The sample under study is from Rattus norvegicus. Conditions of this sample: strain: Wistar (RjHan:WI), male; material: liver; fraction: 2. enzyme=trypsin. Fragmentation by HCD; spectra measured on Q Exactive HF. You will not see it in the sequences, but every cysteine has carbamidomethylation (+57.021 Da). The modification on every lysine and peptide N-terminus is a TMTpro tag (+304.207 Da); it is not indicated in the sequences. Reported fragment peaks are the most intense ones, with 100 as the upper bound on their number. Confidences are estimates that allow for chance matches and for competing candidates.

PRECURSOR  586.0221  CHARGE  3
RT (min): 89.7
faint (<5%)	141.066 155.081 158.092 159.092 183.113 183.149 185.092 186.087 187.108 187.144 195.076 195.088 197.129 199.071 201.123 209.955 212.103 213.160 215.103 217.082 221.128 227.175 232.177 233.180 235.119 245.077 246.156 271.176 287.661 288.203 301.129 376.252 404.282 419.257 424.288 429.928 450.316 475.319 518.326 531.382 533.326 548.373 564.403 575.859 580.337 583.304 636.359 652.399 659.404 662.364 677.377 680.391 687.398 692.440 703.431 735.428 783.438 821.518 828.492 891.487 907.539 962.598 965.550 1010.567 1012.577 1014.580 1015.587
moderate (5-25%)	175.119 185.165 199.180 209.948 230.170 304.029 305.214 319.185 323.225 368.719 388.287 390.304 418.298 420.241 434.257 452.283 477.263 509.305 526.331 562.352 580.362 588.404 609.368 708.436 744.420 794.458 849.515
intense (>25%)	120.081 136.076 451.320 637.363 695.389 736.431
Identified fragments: 451.320 (y1+ +K), 580.362 (y2+ +E), 695.389 (y3+ +D), 794.458 (y4+ +V), 907.539 (y5+ +L), 452.283 (b1+ +F), 509.305 (b2+ +G), 637.363 (b3+ +Q), 736.431 (b4+ +V), 849.515 (b5+ +L), 962.598 (b6+ +L), 562.352 (y2-H2O+), 677.377 (y3-H2O+), 424.288 (a1+), 609.368 (a3+), 708.436 (a4+), 821.518 (a5+), 158.092 (int. GQ-CO), 185.165 (int. VL-CO), 186.087 (int. GQ), 187.108 (int. VD-CO), 199.180 (int. LL-CO), 213.160 (int. VL), 215.103 (int. VD), 217.082 (int. DE-CO), 227.175 (int. LL), 245.077 (int. DE), 120.081 (immonium F), 305.214 (tag ion)
Putative peptide: FGQVLLVDEK
Confidence: almost certain
PTMs: only the fixed ones; Theoretical neutral mass: 1755.0428 Da; Residues the ladder does not order: none